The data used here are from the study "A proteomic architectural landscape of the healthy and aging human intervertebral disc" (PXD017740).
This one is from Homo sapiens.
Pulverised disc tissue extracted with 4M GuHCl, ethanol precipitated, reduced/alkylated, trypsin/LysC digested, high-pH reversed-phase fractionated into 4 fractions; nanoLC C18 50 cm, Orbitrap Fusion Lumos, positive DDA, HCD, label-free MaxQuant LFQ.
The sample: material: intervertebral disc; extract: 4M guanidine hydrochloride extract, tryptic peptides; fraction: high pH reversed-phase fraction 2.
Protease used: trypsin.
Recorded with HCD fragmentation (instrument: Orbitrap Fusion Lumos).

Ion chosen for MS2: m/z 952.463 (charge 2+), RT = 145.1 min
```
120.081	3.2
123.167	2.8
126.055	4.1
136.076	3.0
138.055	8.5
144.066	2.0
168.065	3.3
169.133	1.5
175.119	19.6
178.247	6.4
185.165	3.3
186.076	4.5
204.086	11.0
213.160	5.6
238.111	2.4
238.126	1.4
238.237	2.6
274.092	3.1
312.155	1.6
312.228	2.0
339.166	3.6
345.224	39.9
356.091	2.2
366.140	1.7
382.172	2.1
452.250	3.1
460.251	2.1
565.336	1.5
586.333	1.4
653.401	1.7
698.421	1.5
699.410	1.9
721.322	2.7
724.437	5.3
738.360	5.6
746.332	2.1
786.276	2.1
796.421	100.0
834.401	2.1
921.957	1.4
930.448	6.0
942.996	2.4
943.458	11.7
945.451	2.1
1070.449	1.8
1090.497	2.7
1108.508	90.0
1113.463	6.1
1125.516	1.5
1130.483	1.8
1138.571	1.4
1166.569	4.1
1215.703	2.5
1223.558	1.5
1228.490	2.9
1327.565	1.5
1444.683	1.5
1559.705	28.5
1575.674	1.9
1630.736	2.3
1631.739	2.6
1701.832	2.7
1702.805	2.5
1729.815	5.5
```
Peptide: LVVTFVDPSGEFMDAVR and a sodium ion in place of a proton (+21.982 Da), position not fixed by the fragments, 0.90
Organism: Homo sapiens
Neutral mass: 1902.911 Da
Fragment matches: 175.119 (y1), 345.224 (y3), 460.251 (y4), 738.360 (y6), 1108.508 (y10), 746.332 (y13++), 213.160 (b2), 312.228 (b3), 796.421 (b7), 1166.569 (b11), 1444.683 (b13), 1559.705 (b14), 1630.736 (b15), 1729.815 (b16), 1090.497 (y10-H2O), 1228.490 (y11-NH3), 1327.565 (y12-NH3), 1575.674 (y14-NH3), 185.165 (a2), 1138.571 (a11), 943.458 (parent-H2O++), 120.081 (imm(F)), 1631.739 (b15 iso1)